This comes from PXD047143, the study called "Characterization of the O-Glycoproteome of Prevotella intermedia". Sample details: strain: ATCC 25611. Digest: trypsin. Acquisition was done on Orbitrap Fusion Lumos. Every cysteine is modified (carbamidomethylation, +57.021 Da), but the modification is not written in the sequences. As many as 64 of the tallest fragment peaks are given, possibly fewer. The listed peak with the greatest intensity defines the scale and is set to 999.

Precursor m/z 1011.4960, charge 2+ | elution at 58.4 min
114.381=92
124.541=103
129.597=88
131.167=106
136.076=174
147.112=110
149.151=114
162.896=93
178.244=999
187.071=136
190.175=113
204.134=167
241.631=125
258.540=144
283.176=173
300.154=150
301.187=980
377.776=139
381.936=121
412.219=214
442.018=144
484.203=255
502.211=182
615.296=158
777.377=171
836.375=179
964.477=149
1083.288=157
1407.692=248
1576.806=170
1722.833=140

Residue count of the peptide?
It has 19 residues.

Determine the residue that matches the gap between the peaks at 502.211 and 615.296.
It works out to 113.085, which fits leucine or isoleucine (L/I) (residue mass 113.084).

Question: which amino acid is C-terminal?
Lysine [K].

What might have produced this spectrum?
#1 DALDSIMQAIKDAGYEPGK (0.99)

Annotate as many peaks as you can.
y3 301.187; b5-H2O 484.203; y13 1407.692; y4-H2O 412.219; b5 502.211; y8 836.375; Y immonium 136.076; y3-H2O 283.176; y2 204.134; b6 615.296; b3 300.154; y9 964.477; y16 1722.833; b2 187.071; y1 147.112

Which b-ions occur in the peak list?
b2, b3, b5 and b6.

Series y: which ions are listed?
y1, y2, y3, y8, y9, y13 and y16.

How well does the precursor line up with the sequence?
Against the calculated m/z of 1011.4961, the error is -0.1 ppm.

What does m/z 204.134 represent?
The peak at m/z 204.134 comes from y2, that is, the last 2 residues (GK), charge 1+.